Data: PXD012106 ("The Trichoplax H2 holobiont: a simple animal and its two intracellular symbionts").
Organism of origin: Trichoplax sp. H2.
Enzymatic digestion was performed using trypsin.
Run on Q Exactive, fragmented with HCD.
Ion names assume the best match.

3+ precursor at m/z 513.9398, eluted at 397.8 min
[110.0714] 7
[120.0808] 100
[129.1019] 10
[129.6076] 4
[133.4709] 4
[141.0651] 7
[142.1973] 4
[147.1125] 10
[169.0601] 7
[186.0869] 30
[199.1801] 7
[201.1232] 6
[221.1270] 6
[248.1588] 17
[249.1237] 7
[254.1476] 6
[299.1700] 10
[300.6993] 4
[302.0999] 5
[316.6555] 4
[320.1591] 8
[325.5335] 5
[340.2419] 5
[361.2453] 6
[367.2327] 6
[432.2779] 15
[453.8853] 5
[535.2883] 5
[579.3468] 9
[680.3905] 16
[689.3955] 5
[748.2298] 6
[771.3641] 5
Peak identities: y1 = 147.1125 | y2 = 248.1588 | y3 = 361.2453 | y4 = 432.2779 | y5 = 579.3468 | y6 = 680.3905 | b2 = 186.0869 | b3 = 299.1700 | y1-H2O = 129.1019 | b2-NH3 = 169.0601 | internal FT-CO = 221.1270 | internal FT = 249.1237 | internal AFT = 320.1591 | imm F = 120.0808
Candidates: {"ANLLDDAFTFALTK": "firm"}
PTMs: none
Molecular formula: C71H110N16O22
Monoisotopic mass: 1538.7981 Da
Matched intensity: 71%
Backbone bonds with an ion: 8 of 13
Protein: Aminopeptidase (TRIADDRAFT_63982, B3S0G5)
Residues: 681-694
Measured neutral mass: 1538.798 Da
Order not fixed by the main ion series: A1-N2, L4-F8